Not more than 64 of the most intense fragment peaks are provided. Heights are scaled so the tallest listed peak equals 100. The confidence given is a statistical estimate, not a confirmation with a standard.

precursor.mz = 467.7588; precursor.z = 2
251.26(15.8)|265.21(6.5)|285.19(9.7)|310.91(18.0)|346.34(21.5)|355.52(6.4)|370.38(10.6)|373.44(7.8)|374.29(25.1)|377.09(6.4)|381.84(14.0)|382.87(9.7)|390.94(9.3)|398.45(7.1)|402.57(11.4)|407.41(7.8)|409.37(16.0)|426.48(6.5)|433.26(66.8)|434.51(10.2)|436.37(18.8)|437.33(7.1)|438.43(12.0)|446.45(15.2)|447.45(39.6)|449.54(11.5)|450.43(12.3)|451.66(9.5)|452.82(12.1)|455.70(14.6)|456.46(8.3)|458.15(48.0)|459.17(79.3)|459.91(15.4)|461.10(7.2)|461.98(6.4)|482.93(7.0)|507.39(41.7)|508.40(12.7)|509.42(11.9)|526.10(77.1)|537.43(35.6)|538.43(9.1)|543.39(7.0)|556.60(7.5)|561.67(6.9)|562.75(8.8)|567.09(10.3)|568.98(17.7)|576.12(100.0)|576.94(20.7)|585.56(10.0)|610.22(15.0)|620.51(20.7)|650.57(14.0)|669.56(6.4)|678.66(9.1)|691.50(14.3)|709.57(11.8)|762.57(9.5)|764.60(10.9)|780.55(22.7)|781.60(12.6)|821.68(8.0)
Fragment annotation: y3 +YAR 409.37, y4 +Q 537.43, y5 +L 650.57, y6 +N 764.60, y7 +G 821.68, b3 +LGN 285.19, b4 +L 398.45, prec-H2O++ 459.17, y4 isotope 538.43
Shortlist: {"LGNLQYAR": "98%"}
Formula: C41H67N13O12 | Calculated monoisotopic mass: 933.5032 Da | Precursor error: -0.2 ppm | Share of listed intensity explained: 17% | Cleavages seen: 5 of 7 | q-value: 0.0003 | Order not shown by the fragments: Y6-R8

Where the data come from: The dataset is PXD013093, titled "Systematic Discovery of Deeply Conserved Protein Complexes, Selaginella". The sample was taken from Selaginella moellendorffii. Proteins were digested with trypsin. Recorded on Orbitrap Fusion Lumos. Fragment masses are of low resolution, good to about 0.5 m/z.